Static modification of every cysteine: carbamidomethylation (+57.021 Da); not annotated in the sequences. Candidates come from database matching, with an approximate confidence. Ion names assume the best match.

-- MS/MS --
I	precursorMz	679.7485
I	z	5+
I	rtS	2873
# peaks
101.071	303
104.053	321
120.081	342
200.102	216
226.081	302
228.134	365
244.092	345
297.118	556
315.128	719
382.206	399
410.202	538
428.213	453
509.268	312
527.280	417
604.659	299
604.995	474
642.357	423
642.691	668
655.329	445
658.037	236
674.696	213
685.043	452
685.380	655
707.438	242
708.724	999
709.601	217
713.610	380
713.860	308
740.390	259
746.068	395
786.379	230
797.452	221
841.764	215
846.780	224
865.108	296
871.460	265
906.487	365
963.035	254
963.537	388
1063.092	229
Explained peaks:
707.438	y6+
797.452	y14++
906.487	y16++
604.659	y16+++
963.035	y17++
642.357	y17+++
685.043	y18+++
708.724	y19+++
846.780	y23+++
244.092	b2+
315.128	b3+
428.213	b4+
527.280	b5+
655.329	b6+
786.379	b7+
226.081	b2-H2O+
297.118	b3-H2O+
410.202	b4-H2O+
509.268	b5-H2O+
200.102	int QA
228.134	int VQ
101.071	Q immonium
104.053	M immonium
604.995	y16+++ 13C
642.691	y17+++ 13C
685.380	y18+++ 13C
963.537	y17++ 13C
Leading candidate: ENALVQMADGNQAQLAM[+15.9949]SHLNGHKLHGKPIR [90%]
Calculated monoisotopic mass: 3393.7146 Da | Error: -2.5 ppm | Share of listed intensity explained: 75% | Bond coverage: 13 of 30 | Protein match: Polypyrimidine tract-binding protein 1 (PTBP1, P26599) | Residues: 401-431 | Order taken from the database: E1-N2, D9-Q12, A16-M17, S18-L25, H26-R31

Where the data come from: Sampled organism(s): Homo sapiens. The sample: extract: whole proteome; method: triplex SILAC (light/medium/heavy), basic reversed-phase fractionation, Q Exactive; silac mix: light lenalidomide 1 uM, medium lenalidomide 10 uM, heavy DMSO; fraction: 17. Digestion of the proteins employed trypsin. Fragmented by HCD.